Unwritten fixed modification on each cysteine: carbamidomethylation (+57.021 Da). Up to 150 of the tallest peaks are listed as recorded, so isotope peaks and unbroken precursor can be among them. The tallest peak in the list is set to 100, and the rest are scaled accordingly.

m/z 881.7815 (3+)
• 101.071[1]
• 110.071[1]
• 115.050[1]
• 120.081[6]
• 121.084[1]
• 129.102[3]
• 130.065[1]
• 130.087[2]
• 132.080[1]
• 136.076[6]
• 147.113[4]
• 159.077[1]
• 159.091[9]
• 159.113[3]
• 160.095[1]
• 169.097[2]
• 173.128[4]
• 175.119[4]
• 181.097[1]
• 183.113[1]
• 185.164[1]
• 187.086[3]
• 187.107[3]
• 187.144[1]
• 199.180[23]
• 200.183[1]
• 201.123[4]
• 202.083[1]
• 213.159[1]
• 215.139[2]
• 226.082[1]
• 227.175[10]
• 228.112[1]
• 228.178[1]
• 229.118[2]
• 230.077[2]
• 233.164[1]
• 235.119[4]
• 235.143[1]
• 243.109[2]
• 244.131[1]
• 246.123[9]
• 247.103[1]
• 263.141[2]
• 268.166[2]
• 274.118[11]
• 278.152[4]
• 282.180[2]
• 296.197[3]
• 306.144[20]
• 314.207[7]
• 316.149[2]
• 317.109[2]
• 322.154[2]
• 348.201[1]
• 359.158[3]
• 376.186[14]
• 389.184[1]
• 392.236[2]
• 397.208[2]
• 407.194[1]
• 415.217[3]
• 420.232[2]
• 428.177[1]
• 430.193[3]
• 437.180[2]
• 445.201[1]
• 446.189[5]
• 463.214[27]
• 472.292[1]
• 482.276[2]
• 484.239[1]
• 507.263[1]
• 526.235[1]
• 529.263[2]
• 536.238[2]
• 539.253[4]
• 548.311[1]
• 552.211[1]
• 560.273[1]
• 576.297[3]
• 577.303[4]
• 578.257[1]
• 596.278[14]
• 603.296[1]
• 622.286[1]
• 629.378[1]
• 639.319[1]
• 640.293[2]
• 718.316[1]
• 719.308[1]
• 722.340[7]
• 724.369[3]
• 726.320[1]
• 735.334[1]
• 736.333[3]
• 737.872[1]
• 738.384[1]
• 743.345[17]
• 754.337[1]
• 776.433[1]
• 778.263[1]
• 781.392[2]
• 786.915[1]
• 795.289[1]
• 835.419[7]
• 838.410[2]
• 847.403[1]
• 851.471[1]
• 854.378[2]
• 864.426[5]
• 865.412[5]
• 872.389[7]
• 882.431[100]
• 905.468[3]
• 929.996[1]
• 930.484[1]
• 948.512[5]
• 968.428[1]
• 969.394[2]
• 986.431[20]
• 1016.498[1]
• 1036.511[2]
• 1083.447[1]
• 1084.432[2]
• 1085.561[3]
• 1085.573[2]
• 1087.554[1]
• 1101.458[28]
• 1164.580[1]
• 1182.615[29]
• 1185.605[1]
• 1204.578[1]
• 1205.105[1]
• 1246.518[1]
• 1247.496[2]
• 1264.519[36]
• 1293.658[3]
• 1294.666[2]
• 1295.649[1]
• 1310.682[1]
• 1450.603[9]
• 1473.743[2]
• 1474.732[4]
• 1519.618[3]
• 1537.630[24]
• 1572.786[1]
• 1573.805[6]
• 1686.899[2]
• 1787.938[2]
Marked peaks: 101.071 (Imm-Q), 110.071 (Imm-H), 129.102 (y1-H2O), 130.087 (y1-NH3), 136.076 (Imm-Y), 147.113 (y1), 159.113 (a2), 169.097 (b2-H2O), 187.107 (b2), 278.152 (y2), 282.180 (b3-H2O), 389.184 (y3-H2O), 397.208 (b4-H2O), 407.194 (y3), 415.217 (b4), 529.263 (b5), 536.238 (y4), 640.293 (b6-NH3), 722.340 (y6), 786.915 (y13 2+), 835.419 (y7), 930.484 (y8-H2O), 948.512 (y8), 1085.561 (y9), 1182.615 (y10), 1293.658 (y11-NH3), 1294.666 (y11-NH3 13C), 1310.682 (y11), 1473.743 (y12), 1572.786 (y13)
Plausible peptides:
  VSLDNQEATIVYQPHLISVEEMK | 0.99
Elemental formula: C116H187N29O39S | Mass error: -1.3 ppm | Matched intensity: 15% | Bond coverage: 15 of 22 | Measured neutral mass: 2642.323 Da

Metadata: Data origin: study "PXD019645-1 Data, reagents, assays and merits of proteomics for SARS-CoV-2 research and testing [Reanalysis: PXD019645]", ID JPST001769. Digestion was done with trypsin. Measured on Orbitrap Fusion Lumos.